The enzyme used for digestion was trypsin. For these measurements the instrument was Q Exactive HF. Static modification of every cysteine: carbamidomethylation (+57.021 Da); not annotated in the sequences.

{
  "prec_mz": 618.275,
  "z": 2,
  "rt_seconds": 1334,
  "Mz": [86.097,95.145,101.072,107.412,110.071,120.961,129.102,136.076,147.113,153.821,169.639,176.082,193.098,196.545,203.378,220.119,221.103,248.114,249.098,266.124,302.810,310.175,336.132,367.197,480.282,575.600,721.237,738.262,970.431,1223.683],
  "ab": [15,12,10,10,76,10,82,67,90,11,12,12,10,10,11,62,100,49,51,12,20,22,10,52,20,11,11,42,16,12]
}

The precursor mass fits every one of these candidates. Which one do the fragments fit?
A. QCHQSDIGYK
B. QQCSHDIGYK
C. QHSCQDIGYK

QHSCQDIGYK, candidate C.

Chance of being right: 0.99
What each peak is: 86.10: imm L/I; 101.07: a1; 110.07: imm H; 129.10: y1-H2O; 136.08: imm Y; 147.11: y1; 248.11: b2-H2O; 249.10: b2-NH3; 266.12: b2; 310.18: y2; 336.13: b3-NH3; 367.20: y3; 480.28: y4; 738.26: b6-H2O; 970.43: y8